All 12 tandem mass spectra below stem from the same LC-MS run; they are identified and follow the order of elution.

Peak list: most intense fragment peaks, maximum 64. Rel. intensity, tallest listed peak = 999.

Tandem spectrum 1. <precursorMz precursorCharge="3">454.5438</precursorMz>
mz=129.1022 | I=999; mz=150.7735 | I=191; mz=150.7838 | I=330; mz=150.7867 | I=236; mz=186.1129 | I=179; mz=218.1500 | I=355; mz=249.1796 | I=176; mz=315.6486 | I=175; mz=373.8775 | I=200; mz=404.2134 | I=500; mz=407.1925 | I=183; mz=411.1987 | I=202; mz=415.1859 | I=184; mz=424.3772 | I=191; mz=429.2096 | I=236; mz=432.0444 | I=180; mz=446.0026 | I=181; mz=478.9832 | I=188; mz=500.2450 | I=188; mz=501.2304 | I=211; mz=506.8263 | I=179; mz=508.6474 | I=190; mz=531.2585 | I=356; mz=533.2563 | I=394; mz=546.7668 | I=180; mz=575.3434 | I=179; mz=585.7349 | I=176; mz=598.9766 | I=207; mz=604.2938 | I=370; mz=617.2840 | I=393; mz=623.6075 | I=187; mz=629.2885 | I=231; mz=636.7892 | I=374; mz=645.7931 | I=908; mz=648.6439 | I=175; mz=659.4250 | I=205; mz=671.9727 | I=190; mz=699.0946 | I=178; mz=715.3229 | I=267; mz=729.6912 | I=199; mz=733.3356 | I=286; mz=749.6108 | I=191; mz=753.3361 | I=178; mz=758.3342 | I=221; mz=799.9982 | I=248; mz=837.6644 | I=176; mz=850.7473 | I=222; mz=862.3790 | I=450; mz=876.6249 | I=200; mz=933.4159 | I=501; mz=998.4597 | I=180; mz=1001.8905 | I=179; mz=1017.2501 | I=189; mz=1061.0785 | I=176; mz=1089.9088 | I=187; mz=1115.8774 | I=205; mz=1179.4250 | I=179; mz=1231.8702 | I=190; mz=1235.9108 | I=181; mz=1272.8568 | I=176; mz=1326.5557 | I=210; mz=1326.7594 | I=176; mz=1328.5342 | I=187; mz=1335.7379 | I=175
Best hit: AGGDKAEEAEGEAK [firm]
Chemical formula: C54H88N16O25; Monoisotopic mass: 1360.6107 Da; Observed mass: 1360.610 Da; Order not fixed by the main ion series: G3-D4, G11-E12, A13-K14
Fragment matches:
- y1-H2O, 129.10
- y2, 218.15
- y4, 404.21
- b5-H2O, 411.20
- b9^2, 415.19
- b5, 429.21
- b6, 500.25
- y10^2, 531.26
- y5, 533.26
- y6, 604.29
- y12^2, 617.28
- b7, 629.29
- y13-H2O^2, 636.79
- y13^2, 645.79
- y7-H2O, 715.32
- y7, 733.34
- b8, 758.33
- y8, 862.38
- y9, 933.42

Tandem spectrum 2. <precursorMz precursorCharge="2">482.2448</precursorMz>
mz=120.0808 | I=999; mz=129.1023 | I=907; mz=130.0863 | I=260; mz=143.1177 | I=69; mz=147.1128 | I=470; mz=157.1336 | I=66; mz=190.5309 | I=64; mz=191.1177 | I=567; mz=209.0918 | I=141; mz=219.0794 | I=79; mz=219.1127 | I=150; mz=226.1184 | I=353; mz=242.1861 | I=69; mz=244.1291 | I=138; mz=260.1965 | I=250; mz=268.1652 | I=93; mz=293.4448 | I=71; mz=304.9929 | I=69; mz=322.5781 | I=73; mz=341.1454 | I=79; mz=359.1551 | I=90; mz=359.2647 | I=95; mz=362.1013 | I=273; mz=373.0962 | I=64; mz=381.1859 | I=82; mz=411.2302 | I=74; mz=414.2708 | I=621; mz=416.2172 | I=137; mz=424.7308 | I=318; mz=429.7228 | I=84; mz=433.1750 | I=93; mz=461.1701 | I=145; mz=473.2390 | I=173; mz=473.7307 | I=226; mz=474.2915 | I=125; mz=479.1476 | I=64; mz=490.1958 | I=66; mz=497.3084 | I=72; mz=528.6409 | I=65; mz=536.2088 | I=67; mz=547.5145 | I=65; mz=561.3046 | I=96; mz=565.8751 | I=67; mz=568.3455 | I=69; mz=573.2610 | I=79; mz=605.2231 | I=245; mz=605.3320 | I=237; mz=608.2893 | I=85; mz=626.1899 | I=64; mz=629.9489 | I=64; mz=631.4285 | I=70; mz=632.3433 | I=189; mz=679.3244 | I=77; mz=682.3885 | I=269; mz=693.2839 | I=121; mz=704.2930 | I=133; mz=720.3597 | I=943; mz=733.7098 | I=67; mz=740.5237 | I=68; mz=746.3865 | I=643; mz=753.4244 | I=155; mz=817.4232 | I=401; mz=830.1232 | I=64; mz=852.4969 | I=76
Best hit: DKDMDVLK [firm]
Chemical formula: C40H70N10O15S; Monoisotopic mass: 962.4743 Da; Observed mass: 962.475 Da; Order not fixed by the main ion series: none
Fragment matches:
- y1-H2O, 129.10
- y1-NH3, 130.09
- y1, 147.11
- b2-H2O, 226.12
- y2-H2O, 242.19
- b2, 244.13
- y2, 260.20
- b3-H2O, 341.15
- b3, 359.16
- y3, 359.26
- int DMD, 362.10
- y7-NH3^2, 416.22
- y7^2, 424.73
- int DMDV, 461.17
- prec-H2O^2, 473.24
- prec-NH3^2, 473.73
- y4, 474.29
- b4, 490.20
- b5, 605.22
- y5, 605.33
- b6, 704.29
- y6, 720.36

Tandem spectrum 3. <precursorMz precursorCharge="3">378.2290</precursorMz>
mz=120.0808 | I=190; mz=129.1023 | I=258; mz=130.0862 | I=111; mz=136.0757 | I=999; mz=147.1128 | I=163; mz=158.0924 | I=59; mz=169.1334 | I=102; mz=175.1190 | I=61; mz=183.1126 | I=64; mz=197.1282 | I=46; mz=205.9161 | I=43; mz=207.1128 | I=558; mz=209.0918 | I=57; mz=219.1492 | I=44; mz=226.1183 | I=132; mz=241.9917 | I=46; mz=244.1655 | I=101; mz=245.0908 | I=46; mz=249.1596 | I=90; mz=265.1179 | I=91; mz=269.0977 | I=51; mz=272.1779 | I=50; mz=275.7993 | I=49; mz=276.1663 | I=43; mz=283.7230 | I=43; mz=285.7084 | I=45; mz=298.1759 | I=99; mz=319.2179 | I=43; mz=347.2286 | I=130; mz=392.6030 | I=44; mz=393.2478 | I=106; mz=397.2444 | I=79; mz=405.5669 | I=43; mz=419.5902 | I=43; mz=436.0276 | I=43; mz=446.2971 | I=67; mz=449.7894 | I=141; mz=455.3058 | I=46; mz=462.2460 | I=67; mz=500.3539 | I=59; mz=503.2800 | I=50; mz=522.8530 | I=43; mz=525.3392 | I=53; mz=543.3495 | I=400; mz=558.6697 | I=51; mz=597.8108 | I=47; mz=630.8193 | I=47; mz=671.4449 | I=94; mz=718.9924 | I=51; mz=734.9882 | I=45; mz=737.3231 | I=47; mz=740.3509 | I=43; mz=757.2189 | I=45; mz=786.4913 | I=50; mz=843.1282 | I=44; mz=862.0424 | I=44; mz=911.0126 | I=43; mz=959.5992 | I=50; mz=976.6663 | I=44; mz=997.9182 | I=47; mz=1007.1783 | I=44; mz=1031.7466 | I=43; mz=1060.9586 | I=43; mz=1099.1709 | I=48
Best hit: AYLNKPVTVK [firm]
Chemical formula: C53H89N13O14; Monoisotopic mass: 1131.6652 Da; Observed mass: 1131.665 Da; Order not fixed by the main ion series: A1-Y2, T8-V9
Fragment matches:
- y1-H2O, 129.10
- y1-NH3, 130.09
- imm. Y, 136.08
- y1, 147.11
- int PV-CO, 169.13
- int PV, 197.13
- a2, 207.11
- y5^2, 272.18
- int PVT, 298.18
- y3, 347.23
- y7^2, 393.25
- int PVTV, 397.24
- y4, 446.30
- y8^2, 449.79
- y5-H2O, 525.34
- y5, 543.35
- y6, 671.44

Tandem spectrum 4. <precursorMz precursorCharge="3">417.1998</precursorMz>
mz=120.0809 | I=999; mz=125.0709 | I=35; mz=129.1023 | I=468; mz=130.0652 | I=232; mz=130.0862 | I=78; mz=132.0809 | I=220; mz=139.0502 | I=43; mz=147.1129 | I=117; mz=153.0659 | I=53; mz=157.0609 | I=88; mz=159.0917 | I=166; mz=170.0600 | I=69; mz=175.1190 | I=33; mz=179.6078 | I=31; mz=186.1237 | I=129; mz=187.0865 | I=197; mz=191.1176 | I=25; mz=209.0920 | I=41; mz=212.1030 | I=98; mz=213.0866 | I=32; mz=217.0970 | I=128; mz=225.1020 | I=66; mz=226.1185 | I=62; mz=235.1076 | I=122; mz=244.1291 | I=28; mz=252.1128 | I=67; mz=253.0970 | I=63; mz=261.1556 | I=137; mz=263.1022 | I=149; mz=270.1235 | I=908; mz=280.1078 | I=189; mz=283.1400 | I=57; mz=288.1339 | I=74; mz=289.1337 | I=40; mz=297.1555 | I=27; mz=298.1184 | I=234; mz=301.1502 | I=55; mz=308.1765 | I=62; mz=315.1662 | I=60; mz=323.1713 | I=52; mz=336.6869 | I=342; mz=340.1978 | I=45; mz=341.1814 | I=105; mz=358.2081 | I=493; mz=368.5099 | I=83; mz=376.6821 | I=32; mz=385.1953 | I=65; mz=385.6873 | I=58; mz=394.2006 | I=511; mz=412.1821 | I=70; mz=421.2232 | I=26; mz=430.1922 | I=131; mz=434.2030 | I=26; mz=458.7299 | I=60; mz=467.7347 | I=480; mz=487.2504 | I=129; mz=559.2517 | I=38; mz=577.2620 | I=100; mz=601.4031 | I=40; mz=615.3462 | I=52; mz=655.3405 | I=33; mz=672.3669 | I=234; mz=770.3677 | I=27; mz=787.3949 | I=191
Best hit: EWFDGKEPNK [firm]
Chemical formula: C57H80N14O18; Monoisotopic mass: 1248.5775 Da; Observed mass: 1248.578 Da; Order not fixed by the main ion series: E1-W2
Fragment matches:
- imm. F, 120.08
- y1-H2O, 129.10
- y1-NH3, 130.09
- y1, 147.11
- imm. W, 159.09
- y3^2, 179.61
- int GK, 186.12
- int PN, 212.10
- int FD-CO, 235.11
- y4^2, 244.13
- y2, 261.16
- int FD, 263.10
- a2, 288.13
- int GKE-H2O, 297.16
- b2-H2O, 298.12
- int DGK, 301.15
- y5^2, 308.18
- int GKE, 315.17
- y6^2, 336.69
- y3-H2O, 340.20
- y3-NH3, 341.18
- y3, 358.21
- y7-H2O^2, 385.20
- y7-NH3^2, 385.69
- y7^2, 394.20
- int DGKE, 430.19
- y8-H2O^2, 458.73
- y8^2, 467.73
- y4, 487.25
- y5, 615.35
- y6-NH3, 655.34
- y6, 672.37
- y7-NH3, 770.37
- y7, 787.39

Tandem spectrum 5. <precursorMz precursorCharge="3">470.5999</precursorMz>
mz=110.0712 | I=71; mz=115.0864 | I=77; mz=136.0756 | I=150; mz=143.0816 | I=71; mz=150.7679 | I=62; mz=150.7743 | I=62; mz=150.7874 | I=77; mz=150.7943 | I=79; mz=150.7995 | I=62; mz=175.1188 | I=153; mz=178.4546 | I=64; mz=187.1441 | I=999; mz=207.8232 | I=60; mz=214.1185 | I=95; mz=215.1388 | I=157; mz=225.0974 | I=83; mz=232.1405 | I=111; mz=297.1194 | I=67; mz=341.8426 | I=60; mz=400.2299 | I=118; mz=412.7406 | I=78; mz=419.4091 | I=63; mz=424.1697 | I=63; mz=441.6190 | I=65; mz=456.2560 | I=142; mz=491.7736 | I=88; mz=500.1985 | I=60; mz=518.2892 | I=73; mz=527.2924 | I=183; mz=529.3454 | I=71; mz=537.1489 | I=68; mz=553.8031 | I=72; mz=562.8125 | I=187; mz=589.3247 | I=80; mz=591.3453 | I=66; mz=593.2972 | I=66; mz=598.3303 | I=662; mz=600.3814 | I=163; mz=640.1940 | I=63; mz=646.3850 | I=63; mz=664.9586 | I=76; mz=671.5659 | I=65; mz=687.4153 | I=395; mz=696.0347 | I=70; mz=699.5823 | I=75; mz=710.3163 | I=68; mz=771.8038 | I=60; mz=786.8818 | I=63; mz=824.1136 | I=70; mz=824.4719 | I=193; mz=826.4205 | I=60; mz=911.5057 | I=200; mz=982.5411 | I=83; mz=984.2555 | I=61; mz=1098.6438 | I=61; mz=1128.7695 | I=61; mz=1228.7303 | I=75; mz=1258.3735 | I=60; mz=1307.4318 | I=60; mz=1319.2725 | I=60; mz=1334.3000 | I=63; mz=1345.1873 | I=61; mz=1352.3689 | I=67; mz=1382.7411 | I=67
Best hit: TAAALASHLLASQR [good]
Chemical formula: C60H104N20O19; Monoisotopic mass: 1408.7787 Da; Observed mass: 1408.778 Da; Order not fixed by the main ion series: T1-L5, L9-Q13
Fragment matches:
- imm. H, 110.07
- y1, 175.12
- y7^2, 412.74
- y8^2, 456.26
- y9^2, 491.77
- y6, 687.42
- y7, 824.47
- y8, 911.51
- y9, 982.54

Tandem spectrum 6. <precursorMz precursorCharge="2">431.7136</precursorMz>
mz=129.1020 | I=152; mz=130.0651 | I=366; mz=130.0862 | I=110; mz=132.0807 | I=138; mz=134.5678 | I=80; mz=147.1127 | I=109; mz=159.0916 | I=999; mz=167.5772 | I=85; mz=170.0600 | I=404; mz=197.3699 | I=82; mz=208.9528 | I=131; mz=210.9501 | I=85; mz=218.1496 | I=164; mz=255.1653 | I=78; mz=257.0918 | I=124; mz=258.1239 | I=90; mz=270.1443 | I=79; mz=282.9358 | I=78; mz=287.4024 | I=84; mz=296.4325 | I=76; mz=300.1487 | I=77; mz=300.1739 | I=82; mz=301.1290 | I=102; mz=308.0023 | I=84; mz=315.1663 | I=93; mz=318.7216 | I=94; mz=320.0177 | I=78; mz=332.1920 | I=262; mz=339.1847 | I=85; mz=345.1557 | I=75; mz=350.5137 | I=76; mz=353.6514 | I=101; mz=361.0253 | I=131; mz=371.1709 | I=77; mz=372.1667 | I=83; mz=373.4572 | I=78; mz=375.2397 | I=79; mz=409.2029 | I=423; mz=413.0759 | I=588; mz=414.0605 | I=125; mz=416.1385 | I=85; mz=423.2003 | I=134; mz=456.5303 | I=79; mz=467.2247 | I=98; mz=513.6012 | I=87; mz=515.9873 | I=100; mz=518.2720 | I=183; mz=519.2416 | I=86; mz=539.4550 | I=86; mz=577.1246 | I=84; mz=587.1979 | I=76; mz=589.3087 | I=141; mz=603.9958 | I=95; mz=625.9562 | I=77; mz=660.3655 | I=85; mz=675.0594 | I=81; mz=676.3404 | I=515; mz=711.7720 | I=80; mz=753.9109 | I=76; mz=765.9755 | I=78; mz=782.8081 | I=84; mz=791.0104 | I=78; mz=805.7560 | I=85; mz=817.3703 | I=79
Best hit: WSAWNAK [firm]
Chemical formula: C41H55N11O10; Monoisotopic mass: 861.4133 Da; Observed mass: 861.413 Da; Order not fixed by the main ion series: none
Fragment matches:
- y1-H2O, 129.10
- y1-NH3, 130.09
- y1, 147.11
- imm. W, 159.09
- y2, 218.15
- y3-NH3, 315.17
- y3, 332.19
- b3, 345.16
- int AWN, 372.17
- prec-NH3^2, 423.20
- y4, 518.27
- y5, 589.31
- y6, 676.34

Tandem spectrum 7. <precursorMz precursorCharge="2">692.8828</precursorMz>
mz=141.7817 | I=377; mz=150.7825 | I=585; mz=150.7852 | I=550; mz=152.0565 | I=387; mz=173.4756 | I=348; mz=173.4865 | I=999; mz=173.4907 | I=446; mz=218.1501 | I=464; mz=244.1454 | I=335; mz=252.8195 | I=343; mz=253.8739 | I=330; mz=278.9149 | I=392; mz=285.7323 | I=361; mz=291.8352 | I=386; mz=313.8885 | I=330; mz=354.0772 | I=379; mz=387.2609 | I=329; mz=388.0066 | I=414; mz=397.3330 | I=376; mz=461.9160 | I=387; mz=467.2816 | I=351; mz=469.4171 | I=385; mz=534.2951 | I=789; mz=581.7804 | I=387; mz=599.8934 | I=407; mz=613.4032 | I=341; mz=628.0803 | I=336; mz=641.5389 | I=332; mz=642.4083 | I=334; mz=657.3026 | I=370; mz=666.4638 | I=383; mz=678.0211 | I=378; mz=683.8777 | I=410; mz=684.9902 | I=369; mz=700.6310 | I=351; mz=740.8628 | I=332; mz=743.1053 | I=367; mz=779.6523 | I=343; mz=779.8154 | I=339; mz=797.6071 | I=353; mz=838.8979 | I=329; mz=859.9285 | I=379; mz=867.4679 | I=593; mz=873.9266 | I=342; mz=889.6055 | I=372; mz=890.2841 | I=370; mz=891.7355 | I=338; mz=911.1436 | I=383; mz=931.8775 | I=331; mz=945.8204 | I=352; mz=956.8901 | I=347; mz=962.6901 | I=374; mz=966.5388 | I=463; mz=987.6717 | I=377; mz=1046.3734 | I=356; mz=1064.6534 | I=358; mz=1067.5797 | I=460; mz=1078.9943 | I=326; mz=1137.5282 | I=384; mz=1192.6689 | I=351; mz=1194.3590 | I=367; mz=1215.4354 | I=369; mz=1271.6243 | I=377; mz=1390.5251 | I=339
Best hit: FGITVNHVVEAAK [good]
Chemical formula: C63H101N17O18; Monoisotopic mass: 1383.7510 Da; Observed mass: 1383.751 Da; Order not fixed by the main ion series: F1-I3, N6-A11, A12-K13
Fragment matches:
- y2, 218.15
- y10^2, 534.30
- prec-H2O^2, 683.88
- y8, 867.47
- y9, 966.54
- y10, 1067.58

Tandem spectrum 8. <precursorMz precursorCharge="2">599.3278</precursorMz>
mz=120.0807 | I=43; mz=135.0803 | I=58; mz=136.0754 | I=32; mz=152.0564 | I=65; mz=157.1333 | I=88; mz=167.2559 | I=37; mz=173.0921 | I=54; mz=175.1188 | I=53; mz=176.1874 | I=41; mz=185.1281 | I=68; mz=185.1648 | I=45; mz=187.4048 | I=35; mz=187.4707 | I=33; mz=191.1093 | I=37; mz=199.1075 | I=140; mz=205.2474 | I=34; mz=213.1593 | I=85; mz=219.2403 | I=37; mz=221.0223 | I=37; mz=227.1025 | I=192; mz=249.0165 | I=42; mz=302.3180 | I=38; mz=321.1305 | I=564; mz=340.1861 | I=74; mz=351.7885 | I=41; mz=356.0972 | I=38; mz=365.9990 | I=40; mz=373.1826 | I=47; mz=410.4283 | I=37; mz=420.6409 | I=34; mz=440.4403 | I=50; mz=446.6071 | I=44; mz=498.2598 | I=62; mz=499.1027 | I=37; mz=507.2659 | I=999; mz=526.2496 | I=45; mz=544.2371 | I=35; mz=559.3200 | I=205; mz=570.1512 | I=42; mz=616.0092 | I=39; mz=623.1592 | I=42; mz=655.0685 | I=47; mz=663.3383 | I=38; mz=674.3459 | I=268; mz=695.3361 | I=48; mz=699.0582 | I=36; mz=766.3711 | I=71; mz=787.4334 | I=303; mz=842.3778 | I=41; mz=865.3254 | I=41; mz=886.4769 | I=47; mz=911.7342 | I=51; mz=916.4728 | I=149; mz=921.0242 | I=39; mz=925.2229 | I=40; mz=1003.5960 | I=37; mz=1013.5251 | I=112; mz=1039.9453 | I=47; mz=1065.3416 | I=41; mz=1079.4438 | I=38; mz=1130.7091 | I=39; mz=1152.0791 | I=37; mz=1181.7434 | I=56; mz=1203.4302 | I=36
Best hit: LAPELDAAIER [firm]
Chemical formula: C52H88N14O18; Monoisotopic mass: 1196.6401 Da; Observed mass: 1196.641 Da; Order not fixed by the main ion series: L1-A2, A7-E10
Fragment matches:
- a2, 157.13
- y1, 175.12
- b2, 185.13
- int PE-CO, 199.11
- int PE, 227.10
- int PEL, 340.19
- y9-H2O^2, 498.26
- y9^2, 507.27
- int PELDA, 526.25
- y5, 559.32
- y6, 674.35
- y7, 787.43
- y8, 916.47
- y9, 1013.53

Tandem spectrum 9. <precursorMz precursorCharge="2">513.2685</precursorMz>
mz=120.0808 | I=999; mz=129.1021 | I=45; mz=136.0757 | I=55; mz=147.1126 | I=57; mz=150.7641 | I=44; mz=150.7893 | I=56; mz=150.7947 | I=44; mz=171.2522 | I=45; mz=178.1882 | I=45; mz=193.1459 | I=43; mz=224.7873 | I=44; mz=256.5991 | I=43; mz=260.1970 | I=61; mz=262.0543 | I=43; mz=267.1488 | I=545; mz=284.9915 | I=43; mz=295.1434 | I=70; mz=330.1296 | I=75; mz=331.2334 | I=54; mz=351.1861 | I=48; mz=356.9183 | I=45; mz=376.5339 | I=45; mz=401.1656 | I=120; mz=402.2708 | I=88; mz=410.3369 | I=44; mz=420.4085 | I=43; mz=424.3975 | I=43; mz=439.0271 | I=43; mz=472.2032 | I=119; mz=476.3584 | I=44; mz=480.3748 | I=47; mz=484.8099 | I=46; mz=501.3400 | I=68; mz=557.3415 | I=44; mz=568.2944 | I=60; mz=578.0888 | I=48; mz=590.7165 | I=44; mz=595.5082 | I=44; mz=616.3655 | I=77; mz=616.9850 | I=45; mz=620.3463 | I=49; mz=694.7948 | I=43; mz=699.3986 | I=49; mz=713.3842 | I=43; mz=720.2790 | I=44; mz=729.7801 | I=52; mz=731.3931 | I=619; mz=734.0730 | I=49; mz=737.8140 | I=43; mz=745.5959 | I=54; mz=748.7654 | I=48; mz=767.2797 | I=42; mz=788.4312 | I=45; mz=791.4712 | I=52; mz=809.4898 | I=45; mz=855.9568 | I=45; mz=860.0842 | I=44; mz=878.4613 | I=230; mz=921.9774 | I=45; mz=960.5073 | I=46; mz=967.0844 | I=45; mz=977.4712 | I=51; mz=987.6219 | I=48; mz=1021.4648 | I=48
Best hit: FFDDVAALK [firm]
Chemical formula: C49H72N10O14; Monoisotopic mass: 1024.5229 Da; Observed mass: 1024.522 Da; Order not fixed by the main ion series: none
Fragment matches:
- imm. F, 120.08
- y1-H2O, 129.10
- y1, 147.11
- y2, 260.20
- a2, 267.15
- b2, 295.14
- int DDV, 330.13
- y3, 331.23
- int DDVA, 401.17
- y4, 402.27
- y5, 501.34
- y6, 616.37
- y7-H2O, 713.38
- y7, 731.39
- y8, 878.46

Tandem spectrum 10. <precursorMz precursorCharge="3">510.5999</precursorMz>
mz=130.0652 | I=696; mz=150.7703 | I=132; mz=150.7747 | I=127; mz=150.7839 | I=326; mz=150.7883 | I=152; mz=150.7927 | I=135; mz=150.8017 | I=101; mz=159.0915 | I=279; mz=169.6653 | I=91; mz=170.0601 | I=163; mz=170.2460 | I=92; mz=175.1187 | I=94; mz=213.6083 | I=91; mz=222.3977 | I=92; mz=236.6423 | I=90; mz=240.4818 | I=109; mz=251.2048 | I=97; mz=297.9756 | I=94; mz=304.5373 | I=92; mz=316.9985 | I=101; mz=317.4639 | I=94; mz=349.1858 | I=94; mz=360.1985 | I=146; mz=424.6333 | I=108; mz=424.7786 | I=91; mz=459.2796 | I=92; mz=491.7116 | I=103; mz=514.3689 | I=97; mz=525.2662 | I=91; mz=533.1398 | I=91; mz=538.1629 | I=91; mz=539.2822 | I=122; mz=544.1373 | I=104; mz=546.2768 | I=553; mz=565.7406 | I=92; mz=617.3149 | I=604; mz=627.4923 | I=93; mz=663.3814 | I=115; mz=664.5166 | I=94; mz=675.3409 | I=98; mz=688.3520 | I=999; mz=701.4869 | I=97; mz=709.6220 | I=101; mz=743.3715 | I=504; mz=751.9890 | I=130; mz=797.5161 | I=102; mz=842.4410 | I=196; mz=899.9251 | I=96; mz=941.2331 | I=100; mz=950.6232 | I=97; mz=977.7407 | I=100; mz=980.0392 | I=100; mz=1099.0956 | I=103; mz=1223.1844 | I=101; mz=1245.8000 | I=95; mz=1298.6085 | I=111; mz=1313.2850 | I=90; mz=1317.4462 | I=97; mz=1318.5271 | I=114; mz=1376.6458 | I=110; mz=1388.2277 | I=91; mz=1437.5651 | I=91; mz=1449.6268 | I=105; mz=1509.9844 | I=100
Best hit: KLAEDWVAAWNAR [firm]
Chemical formula: C70H104N20O19; Monoisotopic mass: 1528.7787 Da; Observed mass: 1528.778 Da; Order not fixed by the main ion series: K1-W6, N11-A12
Fragment matches:
- imm. W, 159.09
- y1, 175.12
- y3, 360.20
- b5-H2O, 539.28
- y4, 546.28
- y5, 617.31
- y6, 688.35
- b6, 743.37
- b7, 842.44

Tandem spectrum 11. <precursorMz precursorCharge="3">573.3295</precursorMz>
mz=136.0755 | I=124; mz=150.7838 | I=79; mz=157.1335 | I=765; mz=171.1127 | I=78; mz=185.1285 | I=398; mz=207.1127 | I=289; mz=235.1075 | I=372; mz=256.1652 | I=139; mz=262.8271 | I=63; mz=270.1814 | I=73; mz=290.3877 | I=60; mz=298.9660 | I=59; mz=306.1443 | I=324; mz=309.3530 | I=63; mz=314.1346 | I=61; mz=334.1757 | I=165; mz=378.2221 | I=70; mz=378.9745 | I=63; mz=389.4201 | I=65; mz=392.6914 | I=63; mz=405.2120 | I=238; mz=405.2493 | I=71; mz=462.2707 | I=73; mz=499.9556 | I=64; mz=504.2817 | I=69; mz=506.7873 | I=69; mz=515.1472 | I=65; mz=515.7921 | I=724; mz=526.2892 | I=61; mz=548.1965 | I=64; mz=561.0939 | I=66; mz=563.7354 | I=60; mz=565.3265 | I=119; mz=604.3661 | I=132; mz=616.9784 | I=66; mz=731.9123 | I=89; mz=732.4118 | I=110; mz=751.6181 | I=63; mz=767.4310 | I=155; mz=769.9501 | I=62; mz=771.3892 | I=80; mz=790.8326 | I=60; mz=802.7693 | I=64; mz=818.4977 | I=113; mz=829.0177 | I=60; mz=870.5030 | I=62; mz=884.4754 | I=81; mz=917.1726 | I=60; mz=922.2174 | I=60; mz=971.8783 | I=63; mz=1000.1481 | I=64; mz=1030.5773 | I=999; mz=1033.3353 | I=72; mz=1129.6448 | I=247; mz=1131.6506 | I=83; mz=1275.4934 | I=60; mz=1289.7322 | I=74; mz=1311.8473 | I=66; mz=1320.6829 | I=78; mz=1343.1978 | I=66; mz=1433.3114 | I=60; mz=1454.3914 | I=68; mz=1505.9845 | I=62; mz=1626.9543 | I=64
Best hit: ALAYAVVPDTITDKLK [good]
Chemical formula: C79H132N18O24; Monoisotopic mass: 1716.9662 Da; Observed mass: 1716.967 Da; Order not fixed by the main ion series: A1-L2, Y4-V6, P8-D9, T10-I11, T12-K16
Fragment matches:
- imm. Y, 136.08
- a2, 157.13
- int AV, 171.11
- b2, 185.13
- int AY-CO, 207.11
- int AY, 235.11
- b3, 256.17
- int AVV, 270.18
- int AYA, 306.14
- int PDT, 314.13
- int YAV, 334.18
- int AYAV, 405.21
- y9-H2O^2, 506.79
- y9^2, 515.79
- y10^2, 565.33
- y5, 604.37
- y13^2, 731.91
- y13^2 isotope, 732.41
- y14^2, 767.43
- y7, 818.50
- y9, 1030.58
- y10, 1129.64

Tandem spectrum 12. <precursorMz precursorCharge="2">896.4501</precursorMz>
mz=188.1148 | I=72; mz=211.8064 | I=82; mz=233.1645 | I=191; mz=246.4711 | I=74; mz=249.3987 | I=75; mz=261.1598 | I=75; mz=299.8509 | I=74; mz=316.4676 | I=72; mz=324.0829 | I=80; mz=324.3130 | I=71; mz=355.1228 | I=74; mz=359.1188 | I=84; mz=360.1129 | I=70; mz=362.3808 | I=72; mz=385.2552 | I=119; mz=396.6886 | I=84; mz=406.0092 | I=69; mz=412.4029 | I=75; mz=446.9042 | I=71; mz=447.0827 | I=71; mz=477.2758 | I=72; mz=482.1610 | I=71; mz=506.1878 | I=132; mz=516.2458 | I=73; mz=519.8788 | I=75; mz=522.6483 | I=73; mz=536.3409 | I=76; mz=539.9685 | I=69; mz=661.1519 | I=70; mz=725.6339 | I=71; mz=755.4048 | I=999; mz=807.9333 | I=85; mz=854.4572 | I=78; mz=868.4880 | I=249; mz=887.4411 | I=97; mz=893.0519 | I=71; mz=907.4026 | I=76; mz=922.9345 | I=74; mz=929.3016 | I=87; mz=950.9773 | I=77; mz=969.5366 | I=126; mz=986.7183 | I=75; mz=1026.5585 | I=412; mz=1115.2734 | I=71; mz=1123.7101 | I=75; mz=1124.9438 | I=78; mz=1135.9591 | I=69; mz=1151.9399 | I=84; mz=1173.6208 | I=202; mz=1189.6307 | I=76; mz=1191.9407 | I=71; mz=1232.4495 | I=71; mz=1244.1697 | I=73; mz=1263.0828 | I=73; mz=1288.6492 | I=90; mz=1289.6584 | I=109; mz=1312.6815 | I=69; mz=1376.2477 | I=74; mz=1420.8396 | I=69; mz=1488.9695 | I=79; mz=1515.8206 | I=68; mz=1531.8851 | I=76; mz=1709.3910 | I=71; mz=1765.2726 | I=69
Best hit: IFDQDFGTLPGTDLPR [firm]
Chemical formula: C81H122N20O26; Monoisotopic mass: 1790.8839 Da; Observed mass: 1790.886 Da; Order not fixed by the main ion series: I1-F2, D3-Q4, P10-D13, L14-R16
Fragment matches:
- a2, 233.16
- b2, 261.16
- int DQD, 359.12
- y3, 385.26
- int FDQD, 506.19
- y7, 755.40
- y8, 868.49
- prec-H2O^2, 887.44
- y9, 969.54
- y10, 1026.56
- y11, 1173.62
- y12, 1288.65
- y12 isotope, 1289.66

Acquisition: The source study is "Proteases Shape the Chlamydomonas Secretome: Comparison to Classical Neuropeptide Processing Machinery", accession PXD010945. Source organism: Chlamydomonas reinhardtii. Soluble secretome of mating Chlamydomonas reinhardtii gametes (plus and minus mixed) was analysed to find proteases and cleaved extracellular matrix proteins such as pherophorins. Proteins were fractionated by SDS-PAGE gel slices and identified by LC-MS/MS. Runs are replicate secretome preparations without a comparison between conditions. Sample details: material: soluble secretome of mating gametes; extract: SDS-PAGE gel slice, tryptic digest. The digesting enzyme was trypsin. For these measurements the instrument was Orbitrap Fusion.